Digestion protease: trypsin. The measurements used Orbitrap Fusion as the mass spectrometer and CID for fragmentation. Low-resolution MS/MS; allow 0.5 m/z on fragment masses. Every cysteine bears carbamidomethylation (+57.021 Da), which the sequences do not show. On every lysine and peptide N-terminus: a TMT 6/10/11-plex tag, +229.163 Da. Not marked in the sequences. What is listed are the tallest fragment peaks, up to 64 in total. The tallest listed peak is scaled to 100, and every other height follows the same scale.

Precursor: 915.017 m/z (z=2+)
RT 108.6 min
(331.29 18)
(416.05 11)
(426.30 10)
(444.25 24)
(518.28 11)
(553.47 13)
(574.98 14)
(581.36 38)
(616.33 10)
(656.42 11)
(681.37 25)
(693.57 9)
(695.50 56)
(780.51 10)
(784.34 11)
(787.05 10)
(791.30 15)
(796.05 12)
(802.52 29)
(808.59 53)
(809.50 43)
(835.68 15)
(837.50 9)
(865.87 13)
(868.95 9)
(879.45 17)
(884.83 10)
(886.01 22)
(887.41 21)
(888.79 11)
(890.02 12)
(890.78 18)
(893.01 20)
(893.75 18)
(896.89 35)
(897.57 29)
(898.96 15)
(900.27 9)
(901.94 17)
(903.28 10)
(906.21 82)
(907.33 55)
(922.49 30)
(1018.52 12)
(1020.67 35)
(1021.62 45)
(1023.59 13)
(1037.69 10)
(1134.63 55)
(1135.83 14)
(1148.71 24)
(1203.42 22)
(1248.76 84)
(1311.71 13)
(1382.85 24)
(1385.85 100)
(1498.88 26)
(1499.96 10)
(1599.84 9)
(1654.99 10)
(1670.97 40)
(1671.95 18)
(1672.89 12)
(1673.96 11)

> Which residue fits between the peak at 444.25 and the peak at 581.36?
With a residue mass of 137.06, histidine (H) matches the gap of 137.11.

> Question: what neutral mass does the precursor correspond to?
1828.019 Da, the result of (m/z minus 1.00728) times 2.

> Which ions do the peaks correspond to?
b1 331.29; b2-H2O 426.30; b2 444.25; y5 518.28; a3 553.47; b8 2+ 574.98; b3 581.36; b9 2+ 656.42; y6 681.37; y12 2+ 693.57; b4 695.50; a5 780.51; b5 808.59; parent-H2O 2+ 906.21; y8 922.49; b7 1020.67; y9 1021.62; y10 1134.63; y10 iso1 1135.83; b8 1148.71; y11 1248.76; b9 1311.71; b10 1382.85; y12 1385.85; y13 1498.88; y13 iso1 1499.96; b13 1654.99

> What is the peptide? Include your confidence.
1. TLHNLVIQYASQGR [99%]